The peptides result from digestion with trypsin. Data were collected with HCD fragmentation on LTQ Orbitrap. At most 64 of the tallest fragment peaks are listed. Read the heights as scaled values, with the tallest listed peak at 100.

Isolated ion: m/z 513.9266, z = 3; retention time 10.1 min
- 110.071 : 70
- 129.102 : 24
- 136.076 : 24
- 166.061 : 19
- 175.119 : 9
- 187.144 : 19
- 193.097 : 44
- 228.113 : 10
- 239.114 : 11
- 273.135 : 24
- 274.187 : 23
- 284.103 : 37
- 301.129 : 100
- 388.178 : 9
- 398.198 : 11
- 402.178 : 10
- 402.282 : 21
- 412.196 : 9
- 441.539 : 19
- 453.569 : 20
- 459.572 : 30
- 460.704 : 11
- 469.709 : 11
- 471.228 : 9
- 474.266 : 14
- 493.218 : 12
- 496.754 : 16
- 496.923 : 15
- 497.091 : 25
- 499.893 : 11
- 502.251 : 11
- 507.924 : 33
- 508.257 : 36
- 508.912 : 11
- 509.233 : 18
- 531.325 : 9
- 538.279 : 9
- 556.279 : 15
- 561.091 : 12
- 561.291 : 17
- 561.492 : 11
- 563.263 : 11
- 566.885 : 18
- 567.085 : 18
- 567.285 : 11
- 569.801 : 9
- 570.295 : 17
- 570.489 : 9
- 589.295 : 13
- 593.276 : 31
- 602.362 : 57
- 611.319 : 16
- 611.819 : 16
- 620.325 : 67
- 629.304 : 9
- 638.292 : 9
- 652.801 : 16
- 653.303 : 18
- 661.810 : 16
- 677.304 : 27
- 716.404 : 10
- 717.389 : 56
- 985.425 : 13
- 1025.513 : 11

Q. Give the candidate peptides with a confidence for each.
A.
#1 YHTINGHN[+0.9840]AEVRK - 95%

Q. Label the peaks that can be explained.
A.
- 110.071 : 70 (imm(H))
- 129.102 : 24 (y1-H2O)
- 136.076 : 24 (imm(Y))
- 166.061 : 19 (unassigned)
- 175.119 : 9 (unassigned)
- 187.144 : 19 (unassigned)
- 193.097 : 44 (unassigned)
- 228.113 : 10 (unassigned)
- 239.114 : 11 (int(HT))
- 273.135 : 24 (a2)
- 274.187 : 23 (unassigned)
- 284.103 : 37 (unassigned)
- 301.129 : 100 (b2)
- 388.178 : 9 (unassigned)
- 398.198 : 11 (unassigned)
- 402.178 : 10 (b3)
- 402.282 : 21 (y3)
- 412.196 : 9 (b7^2)
- 441.539 : 19 (unassigned)
- 453.569 : 20 (unassigned)
- 459.572 : 30 (y12^3)
- 460.704 : 11 (b8-H2O^2)
- 469.709 : 11 (b8^2)
- 471.228 : 9 (unassigned)
- 474.266 : 14 (unassigned)
- 493.218 : 12 (unassigned)
- 496.754 : 16 (unassigned)
- 496.923 : 15 (unassigned)
- 497.091 : 25 (unassigned)
- 499.893 : 11 (unassigned)
- 502.251 : 11 (unassigned)
- 507.924 : 33 (prec-H2O^3)
- 508.257 : 36 (prec-H2O^3 iso1)
- 508.912 : 11 (unassigned)
- 509.233 : 18 (unassigned)
- 531.325 : 9 (y4)
- 538.279 : 9 (unassigned)
- 556.279 : 15 (unassigned)
- 561.091 : 12 (unassigned)
- 561.291 : 17 (y10-NH3^2)
- 561.492 : 11 (unassigned)
- 563.263 : 11 (unassigned)
- 566.885 : 18 (unassigned)
- 567.085 : 18 (unassigned)
- 567.285 : 11 (unassigned)
- 569.801 : 9 (y10^2)
- 570.295 : 17 (unassigned)
- 570.489 : 9 (unassigned)
- 589.295 : 13 (unassigned)
- 593.276 : 31 (unassigned)
- 602.362 : 57 (y5)
- 611.319 : 16 (y11-H2O^2)
- 611.819 : 16 (y11-H2O^2 iso1)
- 620.325 : 67 (y11^2)
- 629.304 : 9 (b5)
- 638.292 : 9 (unassigned)
- 652.801 : 16 (unassigned)
- 653.303 : 18 (unassigned)
- 661.810 : 16 (unassigned)
- 677.304 : 27 (unassigned)
- 716.404 : 10 (unassigned)
- 717.389 : 56 (y6)
- 985.425 : 13 (unassigned)
- 1025.513 : 11 (y9)